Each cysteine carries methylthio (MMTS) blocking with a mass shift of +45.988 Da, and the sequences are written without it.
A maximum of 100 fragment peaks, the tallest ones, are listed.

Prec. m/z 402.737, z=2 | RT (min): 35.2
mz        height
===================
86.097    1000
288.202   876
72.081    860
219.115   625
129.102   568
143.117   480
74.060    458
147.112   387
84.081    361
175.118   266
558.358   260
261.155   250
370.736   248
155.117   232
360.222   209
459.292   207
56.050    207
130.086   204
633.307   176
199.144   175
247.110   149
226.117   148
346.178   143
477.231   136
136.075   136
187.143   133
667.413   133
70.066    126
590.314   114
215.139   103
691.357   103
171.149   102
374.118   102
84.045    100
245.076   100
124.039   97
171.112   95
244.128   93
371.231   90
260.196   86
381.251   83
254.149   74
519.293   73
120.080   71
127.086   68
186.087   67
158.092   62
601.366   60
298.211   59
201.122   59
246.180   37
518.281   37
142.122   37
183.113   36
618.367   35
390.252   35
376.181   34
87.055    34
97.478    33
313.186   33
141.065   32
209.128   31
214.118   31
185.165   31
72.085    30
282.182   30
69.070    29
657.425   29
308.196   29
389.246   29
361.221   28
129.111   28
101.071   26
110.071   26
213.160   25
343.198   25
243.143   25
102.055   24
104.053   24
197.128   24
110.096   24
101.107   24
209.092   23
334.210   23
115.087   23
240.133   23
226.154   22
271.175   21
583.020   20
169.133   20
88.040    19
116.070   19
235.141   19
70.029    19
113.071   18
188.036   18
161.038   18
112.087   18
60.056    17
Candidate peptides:
* M(ox)VVVVNK | 99%
Mods: oxidation on M1; Formula: C35H65N9O10S; Explained intensity: 40%; Backbone bonds with an ion: 6 of 6; Residues the ladder does not order: none
Peak assignments: 72.081 is Imm-V, 84.081 is Imm-K-NH3, 87.055 is Imm-N, 101.107 is Imm-K, 104.053 is Imm-M, 129.102 is y1-H2O, 130.086 is y1-NH3, 147.112 is y1, 183.113 is b2-CH4SO, 219.115 is a2, 243.143 is y2-H2O, 244.128 is y2-NH3, 247.110 is b2, 261.155 is y2, 282.182 is b3-CH4SO, 298.211 is int. VVV, 313.186 is int. VVN, 343.198 is y3-NH3, 346.178 is b3, 360.222 is y3, 370.736 is p-CH4SO++, 381.251 is b4-CH4SO, 459.292 is y4, 558.358 is y5, 657.425 is y6

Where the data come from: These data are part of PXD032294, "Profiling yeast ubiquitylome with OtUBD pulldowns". Species: Saccharomyces cerevisiae. Sample conditions: material: whole cell lysate, affinity pulldown eluate; medium: YPD; time: mid-exponential phase. Protein digestion was performed with trypsin. The measurements were made on Q Exactive.